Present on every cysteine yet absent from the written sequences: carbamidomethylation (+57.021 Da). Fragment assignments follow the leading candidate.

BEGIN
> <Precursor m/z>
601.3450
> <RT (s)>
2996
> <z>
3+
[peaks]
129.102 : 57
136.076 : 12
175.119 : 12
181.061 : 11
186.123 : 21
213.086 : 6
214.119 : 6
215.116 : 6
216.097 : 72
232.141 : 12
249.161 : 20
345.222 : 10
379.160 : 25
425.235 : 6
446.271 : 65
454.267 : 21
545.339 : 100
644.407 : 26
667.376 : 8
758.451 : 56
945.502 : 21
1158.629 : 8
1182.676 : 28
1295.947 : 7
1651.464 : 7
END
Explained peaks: 175.119 -> y1 +R; 232.141 -> y2 +G; 345.222 -> y3 +L; 446.271 -> y4 +T; 545.339 -> y5 +V; 644.407 -> y6 +V; 758.451 -> y7 +N; 1182.676 -> y11; 216.097 -> b2 +SQ; 379.160 -> b3 +Y; 945.502 -> b8; 215.116 -> y2-NH3; 186.123 -> VN-CO internal; 213.086 -> PD internal; 214.119 -> VN internal; 454.267 -> IKPD internal; 136.076 -> imm. Y
Sequences that fit: {"SQYIKPDLVNVVTLGR": "99%"}
PTMs: none
Molecular formula: C81H136N22O24
Matched intensity: 80%
Measured neutral mass: 1801.013 Da
Residues whose order the peaks leave open: S1-Q2, I4-K5, P6-L8

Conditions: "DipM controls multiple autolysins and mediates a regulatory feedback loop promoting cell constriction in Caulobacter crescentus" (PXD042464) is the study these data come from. Species: Caulobacter vibrioides. Sample details: strain: NA1000 derivative; material: cells; extract: anti-FLAG co-immunoprecipitation after formaldehyde crosslinking. enzyme=trypsin. Setup: Q Exactive Plus, HCD.